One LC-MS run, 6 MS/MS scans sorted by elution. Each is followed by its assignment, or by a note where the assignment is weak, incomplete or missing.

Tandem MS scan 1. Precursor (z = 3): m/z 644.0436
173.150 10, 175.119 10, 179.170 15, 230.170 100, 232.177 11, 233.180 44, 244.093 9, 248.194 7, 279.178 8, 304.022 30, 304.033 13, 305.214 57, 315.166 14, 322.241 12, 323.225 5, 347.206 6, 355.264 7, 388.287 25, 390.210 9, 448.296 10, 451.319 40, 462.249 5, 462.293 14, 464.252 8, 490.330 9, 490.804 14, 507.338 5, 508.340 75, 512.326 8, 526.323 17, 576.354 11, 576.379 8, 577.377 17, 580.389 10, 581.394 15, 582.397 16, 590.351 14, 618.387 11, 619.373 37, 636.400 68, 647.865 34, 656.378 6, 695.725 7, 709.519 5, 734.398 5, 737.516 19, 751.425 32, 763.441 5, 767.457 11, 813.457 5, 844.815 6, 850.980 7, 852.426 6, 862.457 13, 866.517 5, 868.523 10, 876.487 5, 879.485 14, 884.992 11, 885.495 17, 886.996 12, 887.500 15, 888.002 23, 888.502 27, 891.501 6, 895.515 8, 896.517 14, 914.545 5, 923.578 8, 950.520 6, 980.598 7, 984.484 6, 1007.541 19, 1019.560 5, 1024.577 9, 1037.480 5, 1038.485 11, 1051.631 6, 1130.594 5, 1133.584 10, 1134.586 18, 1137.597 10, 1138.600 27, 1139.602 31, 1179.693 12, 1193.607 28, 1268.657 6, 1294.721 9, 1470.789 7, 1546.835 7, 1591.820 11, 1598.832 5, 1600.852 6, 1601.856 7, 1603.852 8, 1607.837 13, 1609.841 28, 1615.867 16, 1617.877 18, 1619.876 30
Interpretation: no reliable match
Neutral mass: 1929.109 Da

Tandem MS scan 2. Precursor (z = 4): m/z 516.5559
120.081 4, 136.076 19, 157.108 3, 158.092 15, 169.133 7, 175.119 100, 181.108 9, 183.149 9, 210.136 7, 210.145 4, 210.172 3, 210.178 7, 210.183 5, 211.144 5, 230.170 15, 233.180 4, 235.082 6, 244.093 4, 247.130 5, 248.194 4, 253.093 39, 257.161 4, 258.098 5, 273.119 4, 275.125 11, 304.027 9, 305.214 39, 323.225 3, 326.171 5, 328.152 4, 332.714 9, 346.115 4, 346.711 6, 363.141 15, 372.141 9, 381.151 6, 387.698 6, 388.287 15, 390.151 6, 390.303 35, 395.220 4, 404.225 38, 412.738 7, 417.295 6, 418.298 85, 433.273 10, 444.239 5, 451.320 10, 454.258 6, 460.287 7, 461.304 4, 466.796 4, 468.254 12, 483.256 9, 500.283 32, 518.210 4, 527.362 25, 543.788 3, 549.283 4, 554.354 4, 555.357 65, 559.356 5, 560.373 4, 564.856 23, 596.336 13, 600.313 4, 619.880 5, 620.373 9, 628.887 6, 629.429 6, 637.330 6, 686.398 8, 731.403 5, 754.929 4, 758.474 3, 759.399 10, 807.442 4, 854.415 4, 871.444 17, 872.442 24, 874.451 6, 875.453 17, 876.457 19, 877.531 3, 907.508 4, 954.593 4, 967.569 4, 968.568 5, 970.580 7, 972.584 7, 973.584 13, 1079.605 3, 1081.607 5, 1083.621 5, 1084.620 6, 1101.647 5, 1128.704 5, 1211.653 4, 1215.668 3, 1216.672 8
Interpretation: [TMTpro]-IHHDQPVK[TMTpro]PLDR
How sure: 99%
Alternative assignments: none
Elemental formula: C80[13C]14H153N23[15N]4O24
Theoretical neutral mass: 2062.1933 Da
Error: +0.6 ppm
Neutral mass: 2062.194 Da
Fragment ions:
mz,ion
157.11,y1-H2O
158.09,y1-NH3
175.12,y1
183.15,int. PL-CO
211.14,int. PL
244.09,int. DQ
247.13,int. HH-CO
253.09,int. HD
273.12,y2-NH3
275.13,int. HH
305.21,cleaved tag
326.17,int. PLD
346.71,b3²⁺
381.15,int. HDQ
390.15,int. HHD
390.30,a1
395.22,b4-H2O²⁺
404.23,b4²⁺
418.30,b1
466.80,y5²⁺
468.25,b5²⁺
483.26,y4-NH3
500.28,y4
518.21,int. HHDQ
527.36,a2
555.36,b2
564.86,y7²⁺
619.88,y8-H2O²⁺
620.37,y8-NH3²⁺
628.89,y8²⁺
629.43,int. PVK[TMTpro]
686.40,y9²⁺
754.93,y10²⁺
758.47,int. K[TMTpro]PLD
807.44,b4
954.59,int. PVK[TMTpro]PLD
1128.70,y7

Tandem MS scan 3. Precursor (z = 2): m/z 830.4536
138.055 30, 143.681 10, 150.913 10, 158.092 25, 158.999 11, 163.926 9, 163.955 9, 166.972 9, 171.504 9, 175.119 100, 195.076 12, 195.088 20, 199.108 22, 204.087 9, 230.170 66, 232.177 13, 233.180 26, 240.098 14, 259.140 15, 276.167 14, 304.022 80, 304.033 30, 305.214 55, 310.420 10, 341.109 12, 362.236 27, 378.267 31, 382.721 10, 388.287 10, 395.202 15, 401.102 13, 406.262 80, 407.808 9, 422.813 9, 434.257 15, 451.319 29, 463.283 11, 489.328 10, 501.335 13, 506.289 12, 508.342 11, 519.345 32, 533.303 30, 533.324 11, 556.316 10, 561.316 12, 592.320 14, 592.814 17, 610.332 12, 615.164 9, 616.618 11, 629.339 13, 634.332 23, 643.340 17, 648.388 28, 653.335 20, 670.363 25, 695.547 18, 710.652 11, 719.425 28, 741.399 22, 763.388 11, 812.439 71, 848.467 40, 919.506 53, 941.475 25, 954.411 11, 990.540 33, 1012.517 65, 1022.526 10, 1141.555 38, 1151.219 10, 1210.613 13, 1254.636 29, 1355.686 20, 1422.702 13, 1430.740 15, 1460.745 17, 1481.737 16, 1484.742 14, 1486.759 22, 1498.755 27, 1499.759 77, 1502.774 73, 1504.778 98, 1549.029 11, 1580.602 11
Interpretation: [TMTpro]-TIEAEAAHGTVTR
How sure: 99%
Alternative assignments: none
Elemental formula: C64[13C]7H119N19[15N]2O24
Theoretical neutral mass: 1658.8912 Da
Error: +0.8 ppm
Neutral mass: 1658.893 Da
Fragment ions:
mz,ion
158.09,y1-NH3
175.12,y1
195.09,int. HG
259.14,y2-NH3
276.17,y2
305.21,cleaved tag
378.27,a1
395.20,int. HGTV
406.26,b1
501.34,b2-H2O
519.35,b2
533.30,y5
592.81,b9²⁺
634.33,b10-H2O²⁺
643.34,b10²⁺
648.39,b3
653.34,y6-NH3
670.36,y6
719.43,b4
741.40,y7
812.44,y8
848.47,b5
919.51,b6
941.48,y9
990.54,b7
1012.52,y10
1141.56,y11
1254.64,y12

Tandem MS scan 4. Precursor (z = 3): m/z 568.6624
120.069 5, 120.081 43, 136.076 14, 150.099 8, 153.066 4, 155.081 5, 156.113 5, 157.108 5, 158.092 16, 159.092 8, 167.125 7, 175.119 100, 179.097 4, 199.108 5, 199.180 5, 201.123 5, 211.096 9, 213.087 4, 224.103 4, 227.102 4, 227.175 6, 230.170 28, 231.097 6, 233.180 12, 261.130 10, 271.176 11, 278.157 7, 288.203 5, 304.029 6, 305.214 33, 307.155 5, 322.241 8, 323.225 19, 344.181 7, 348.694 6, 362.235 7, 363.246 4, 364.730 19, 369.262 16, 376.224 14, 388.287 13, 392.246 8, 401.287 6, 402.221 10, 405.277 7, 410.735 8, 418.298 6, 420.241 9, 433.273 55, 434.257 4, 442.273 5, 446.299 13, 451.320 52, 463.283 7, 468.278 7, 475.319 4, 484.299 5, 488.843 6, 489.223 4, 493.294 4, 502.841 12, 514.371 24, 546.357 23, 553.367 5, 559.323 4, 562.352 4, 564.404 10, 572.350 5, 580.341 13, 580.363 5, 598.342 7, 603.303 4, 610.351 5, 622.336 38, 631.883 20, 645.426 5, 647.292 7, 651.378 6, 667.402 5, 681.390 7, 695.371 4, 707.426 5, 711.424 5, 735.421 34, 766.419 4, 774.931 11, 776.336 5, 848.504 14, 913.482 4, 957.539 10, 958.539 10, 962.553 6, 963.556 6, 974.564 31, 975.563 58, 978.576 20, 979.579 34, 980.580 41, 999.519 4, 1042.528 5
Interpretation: [TMTpro]-QLVESDINGLRR
How sure: 75%
Alternative assignments: none
Neutral mass: 1702.965 Da
Fragment ions:
mz,ion
157.11,y1-H2O
158.09,y1-NH3
175.12,y1
305.21,cleaved tag
364.73,y6²⁺
405.28,a1
433.27,b1
484.30,y4-NH3
546.36,b2
598.34,y5-NH3
645.43,b3
711.42,y6-NH3
913.48,y8-NH3
1042.53,y9-NH3

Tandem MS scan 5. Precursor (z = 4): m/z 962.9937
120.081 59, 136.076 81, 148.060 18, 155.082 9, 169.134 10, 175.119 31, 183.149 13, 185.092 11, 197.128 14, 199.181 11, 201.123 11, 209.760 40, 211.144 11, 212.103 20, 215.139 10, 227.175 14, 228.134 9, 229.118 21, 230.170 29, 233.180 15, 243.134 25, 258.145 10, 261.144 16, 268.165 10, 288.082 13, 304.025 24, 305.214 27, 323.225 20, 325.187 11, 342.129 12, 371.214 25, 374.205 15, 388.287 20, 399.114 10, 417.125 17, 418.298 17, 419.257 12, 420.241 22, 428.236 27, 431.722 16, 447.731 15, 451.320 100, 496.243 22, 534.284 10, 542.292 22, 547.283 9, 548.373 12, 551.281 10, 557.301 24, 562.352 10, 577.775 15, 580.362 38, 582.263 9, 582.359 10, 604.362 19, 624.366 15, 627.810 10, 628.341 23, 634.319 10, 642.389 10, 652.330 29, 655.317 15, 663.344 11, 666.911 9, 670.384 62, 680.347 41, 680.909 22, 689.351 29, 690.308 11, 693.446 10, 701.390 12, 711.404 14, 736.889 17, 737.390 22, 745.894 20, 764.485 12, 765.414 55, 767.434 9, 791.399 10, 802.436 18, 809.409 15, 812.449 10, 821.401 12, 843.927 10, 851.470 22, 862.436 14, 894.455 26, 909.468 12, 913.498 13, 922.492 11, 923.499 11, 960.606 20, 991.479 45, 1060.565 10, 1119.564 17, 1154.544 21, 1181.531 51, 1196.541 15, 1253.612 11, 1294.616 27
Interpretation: [TMTpro]-WGDAGAEYVM[Oxidation]ESTGSFTTM[Oxidation]EK[TMTpro]TGAHLK[TMTpro]
How sure: 80%
Alternative assignments: none
Neutral mass: 3847.946 Da
Fragment ions:
mz,ion
120.08,imm(F)
136.08,imm(Y)
305.21,cleaved tag
451.32,y1
663.34,b3
791.40,b5
862.44,b6
991.48,b7
1154.54,b8
1253.61,b9

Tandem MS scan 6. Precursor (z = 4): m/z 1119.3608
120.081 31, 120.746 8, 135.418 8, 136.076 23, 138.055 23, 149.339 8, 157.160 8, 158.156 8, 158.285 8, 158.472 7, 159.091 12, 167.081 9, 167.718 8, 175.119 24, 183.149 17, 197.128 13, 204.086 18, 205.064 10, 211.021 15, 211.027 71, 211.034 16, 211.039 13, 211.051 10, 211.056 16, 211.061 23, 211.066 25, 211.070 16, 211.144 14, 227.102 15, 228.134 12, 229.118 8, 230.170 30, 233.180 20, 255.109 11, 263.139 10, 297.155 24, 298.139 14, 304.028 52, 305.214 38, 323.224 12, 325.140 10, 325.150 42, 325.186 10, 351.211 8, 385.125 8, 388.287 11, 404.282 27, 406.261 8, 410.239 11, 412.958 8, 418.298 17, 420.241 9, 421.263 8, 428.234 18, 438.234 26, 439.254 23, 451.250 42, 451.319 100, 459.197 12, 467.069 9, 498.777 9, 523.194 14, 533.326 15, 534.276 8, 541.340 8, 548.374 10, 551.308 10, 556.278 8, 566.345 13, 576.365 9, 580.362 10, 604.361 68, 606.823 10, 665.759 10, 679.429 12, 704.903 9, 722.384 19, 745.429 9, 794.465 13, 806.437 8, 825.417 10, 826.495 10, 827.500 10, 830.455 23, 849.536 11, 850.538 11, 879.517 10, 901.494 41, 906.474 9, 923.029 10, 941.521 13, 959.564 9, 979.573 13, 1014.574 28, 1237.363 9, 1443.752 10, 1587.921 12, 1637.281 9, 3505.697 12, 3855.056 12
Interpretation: [TMTpro]-VEAPEALSENVLFGM[Oxidation]GNPLLDISAVVDK[TMTpro]DFLDK[TMTpro]
How sure: 99%
Alternative assignments: none
Elemental formula: C183[13C]21H328N40[15N]6O62S
Theoretical neutral mass: 4473.4175 Da
Error: -0.8 ppm
Neutral mass: 4473.414 Da
Fragment ions:
mz,ion
120.08,imm(F)
298.14,int. EAP
305.21,cleaved tag
325.19,int. NPL
404.28,b1
439.25,int. PLLD
451.32,y1
533.33,b2
566.35,y2
576.37,a3
604.36,b3
679.43,y3
794.47,y8²⁺
826.50,y4
827.50,y4 isotope
830.46,b5
879.52,y10²⁺
901.49,b6
923.03,y11²⁺
941.52,y5
979.57,y12²⁺
1014.57,b7
1443.75,b11
1587.92,y8

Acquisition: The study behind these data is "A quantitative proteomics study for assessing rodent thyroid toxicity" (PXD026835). Sampled organism(s): Rattus norvegicus. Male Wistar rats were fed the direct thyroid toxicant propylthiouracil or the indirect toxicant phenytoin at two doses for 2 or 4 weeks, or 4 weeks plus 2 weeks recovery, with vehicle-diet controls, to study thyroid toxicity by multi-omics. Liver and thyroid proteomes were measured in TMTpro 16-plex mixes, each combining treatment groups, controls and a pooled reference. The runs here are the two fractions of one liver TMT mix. Conditions of this sample: strain: Wistar (RjHan:WI), male; material: liver; fraction: 2. Proteins were digested with trypsin. Instrument = Q Exactive HF; fragmentation = HCD.